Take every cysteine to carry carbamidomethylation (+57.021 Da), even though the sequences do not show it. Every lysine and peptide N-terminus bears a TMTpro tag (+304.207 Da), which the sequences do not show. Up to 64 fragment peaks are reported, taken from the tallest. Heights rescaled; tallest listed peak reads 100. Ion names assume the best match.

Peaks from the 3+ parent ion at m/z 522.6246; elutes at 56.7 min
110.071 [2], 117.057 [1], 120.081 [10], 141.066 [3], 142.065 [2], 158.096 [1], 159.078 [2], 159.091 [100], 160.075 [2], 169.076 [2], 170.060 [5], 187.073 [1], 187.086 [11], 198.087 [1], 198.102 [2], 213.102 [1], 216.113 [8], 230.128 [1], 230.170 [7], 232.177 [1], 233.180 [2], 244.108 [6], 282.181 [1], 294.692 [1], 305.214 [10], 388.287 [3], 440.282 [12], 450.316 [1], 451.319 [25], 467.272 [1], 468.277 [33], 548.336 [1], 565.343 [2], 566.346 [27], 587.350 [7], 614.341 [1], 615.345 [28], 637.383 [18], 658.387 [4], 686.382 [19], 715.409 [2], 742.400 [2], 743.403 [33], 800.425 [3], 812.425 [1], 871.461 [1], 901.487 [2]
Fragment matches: 451.32 (y(1)), 566.35 (y(2)), 637.38 (y(3)), 468.28 (b(1)), 615.35 (b(2)), 686.38 (b(3)), 743.40 (b(4)), 548.34 (y(2)-H2O), 440.28 (a(1)), 587.35 (a(2)), 658.39 (a(3)), 715.41 (a(4)), 159.08 (internal-AD-CO), 187.07 (internal-AD), 216.11 (internal-GW-CO), 244.11 (internal-GW), 120.08 (imm(F)), 159.09 (imm(W)), 305.21 (cleaved tag)
Proposed sequence: YFAGWADK
ID confidence: almost certain
Not ruled out: none in contention
PTMs: only the fixed ones
Theoretical neutral mass: 1564.8535 Da
Precursor error: -1.0 ppm
Bond coverage: 7 of 7

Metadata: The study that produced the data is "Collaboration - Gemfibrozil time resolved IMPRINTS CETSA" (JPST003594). Species of origin: Homo sapiens. Recorded for this sample: strain: PC3; fraction: 18. Digested with trypsin. Setup: Q Exactive, HCD.